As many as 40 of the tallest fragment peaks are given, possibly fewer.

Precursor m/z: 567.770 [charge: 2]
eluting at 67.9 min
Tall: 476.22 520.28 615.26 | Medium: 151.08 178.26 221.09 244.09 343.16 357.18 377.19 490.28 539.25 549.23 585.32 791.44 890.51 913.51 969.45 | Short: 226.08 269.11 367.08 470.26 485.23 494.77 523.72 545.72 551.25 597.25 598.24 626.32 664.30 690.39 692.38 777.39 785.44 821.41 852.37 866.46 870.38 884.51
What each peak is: {"y5": 520.28, "b5": 615.26, "b8 +PAS": 870.38, "b9 +V": 969.45, "b5-H2O": 597.25, "b5-NH3": 598.24, "b8-H2O": 852.37, "internal EN-H2O": 226.08, "internal EN": 244.09, "internal NEI": 357.18}
Possible peptides:
* EENEIPASVF (85%)
* SPTAEEPTGVF (10%)
Another sequence also explains some of the peaks.
Modifications: none | Elemental formula: C50H75N11O19 | Calculated mass: 1133.5241 Da | Explained intensity: 56% | Bonds covered: 3 of 9 | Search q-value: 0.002 | Species: Homo sapiens

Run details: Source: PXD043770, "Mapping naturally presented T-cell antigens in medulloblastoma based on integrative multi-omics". The biological source of the sample is Homo sapiens. Sample details: material: brain tumor tissue; clinical group: medulloblastoma; extract: HLA class I immunoprecipitation (W6/32). The peptides were analyzed without enzymatic digestion. Fragmentation: CID; instrument: Orbitrap Fusion Lumos.